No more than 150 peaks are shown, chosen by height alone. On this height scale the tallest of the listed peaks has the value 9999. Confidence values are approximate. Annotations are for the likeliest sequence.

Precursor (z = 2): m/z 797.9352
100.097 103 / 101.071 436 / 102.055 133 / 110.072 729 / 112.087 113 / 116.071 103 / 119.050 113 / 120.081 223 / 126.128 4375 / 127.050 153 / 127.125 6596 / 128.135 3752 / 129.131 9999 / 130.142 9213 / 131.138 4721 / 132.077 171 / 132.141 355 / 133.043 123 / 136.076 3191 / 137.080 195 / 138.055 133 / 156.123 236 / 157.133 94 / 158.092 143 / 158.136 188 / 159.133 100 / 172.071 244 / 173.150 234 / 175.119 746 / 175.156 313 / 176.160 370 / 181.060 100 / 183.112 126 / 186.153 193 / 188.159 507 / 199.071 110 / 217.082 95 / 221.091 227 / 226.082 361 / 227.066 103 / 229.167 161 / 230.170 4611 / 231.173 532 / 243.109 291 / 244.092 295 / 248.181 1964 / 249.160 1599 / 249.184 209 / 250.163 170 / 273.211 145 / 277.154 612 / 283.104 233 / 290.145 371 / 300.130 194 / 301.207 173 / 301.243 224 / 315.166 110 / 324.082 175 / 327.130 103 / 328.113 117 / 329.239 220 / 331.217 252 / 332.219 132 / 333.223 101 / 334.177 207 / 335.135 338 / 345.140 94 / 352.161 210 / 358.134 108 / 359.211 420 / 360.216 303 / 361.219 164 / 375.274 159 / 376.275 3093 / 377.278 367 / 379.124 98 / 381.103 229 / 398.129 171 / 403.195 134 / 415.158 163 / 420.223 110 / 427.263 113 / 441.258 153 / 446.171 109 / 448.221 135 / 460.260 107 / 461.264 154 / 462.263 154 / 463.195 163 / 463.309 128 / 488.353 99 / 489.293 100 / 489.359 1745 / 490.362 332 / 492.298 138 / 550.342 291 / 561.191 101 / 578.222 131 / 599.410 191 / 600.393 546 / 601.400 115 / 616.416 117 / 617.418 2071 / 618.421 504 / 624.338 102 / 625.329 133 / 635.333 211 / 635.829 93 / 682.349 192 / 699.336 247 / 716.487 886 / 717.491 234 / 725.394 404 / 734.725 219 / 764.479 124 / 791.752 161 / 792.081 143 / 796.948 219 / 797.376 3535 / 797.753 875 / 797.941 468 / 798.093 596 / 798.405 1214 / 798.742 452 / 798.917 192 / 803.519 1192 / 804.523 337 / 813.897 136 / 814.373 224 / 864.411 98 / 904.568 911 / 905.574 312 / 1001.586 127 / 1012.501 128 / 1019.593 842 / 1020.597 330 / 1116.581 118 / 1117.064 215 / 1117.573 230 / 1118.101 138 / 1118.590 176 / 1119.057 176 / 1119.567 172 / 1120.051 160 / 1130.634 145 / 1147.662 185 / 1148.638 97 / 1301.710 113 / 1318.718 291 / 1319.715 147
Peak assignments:
101.07 → Q immonium
126.13 → reporter ion
127.13 → reporter ion
128.14 → reporter ion
129.13 → reporter ion
130.14 → reporter ion
131.14 → reporter ion
132.14 → reporter ion 13C
136.08 → Y immonium
137.08 → Y immonium 13C
172.07 → int. GN
199.07 → int. DT-H2O
217.08 → int. DT
221.09 → int. YG
230.17 → cleaved tag
231.17 → cleaved tag 13C
243.11 → int. NQ
244.09 → int. QD
249.16 → a(2)
250.16 → a(2) 13C
277.15 → b(2)
300.13 → int. GNQ
315.17 → int. SVQ
327.13 → int. QDT-H2O
334.18 → b(3)
335.14 → int. YGN
345.14 → int. QDT
358.13 → int. NQD
376.28 → y(1)
377.28 → y(1) 13C
415.16 → int. GNQD
420.22 → a(4)
448.22 → b(4)
463.20 → int. YGNQ
489.36 → y(2)
490.36 → y(2) 13C
599.41 → y(3)-H2O
600.39 → y(3)-NH3
601.40 → y(3)-NH3 13C
617.42 → y(3)
618.42 → y(3) 13C
716.49 → y(4)
717.49 → y(4) 13C
797.94 → precursor^2
803.52 → y(5)
804.52 → y(5) 13C
904.57 → y(6)
905.57 → y(6) 13C
1001.59 → y(7)-H2O
1019.59 → y(7)
1020.60 → y(7) 13C
1130.63 → y(8)-NH3
1147.66 → y(8)
1318.72 → y(10)
1319.72 → y(10) 13C
Interpretation: IYGNQDTSVQLK(tmt) (prob. 0.99)
Mods: a TMT 6/10/11-plex tag on K12; Calculated mass: 1593.8565 Da; Cleavages seen: 10 of 11

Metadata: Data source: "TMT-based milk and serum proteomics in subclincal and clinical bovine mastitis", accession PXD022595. The sample originates from Bos taurus. BCA protein assay; 35 µg protein reduced (DTT), alkylated (IAA), acetone-precipitated, trypsin-digested; TMT sixplex labelling with pooled internal standard; DDA LC-MS/MS on Q Exactive. Conditions of this sample: material: serum. The proteins underwent trypsin digestion. Instrument: Q Exactive.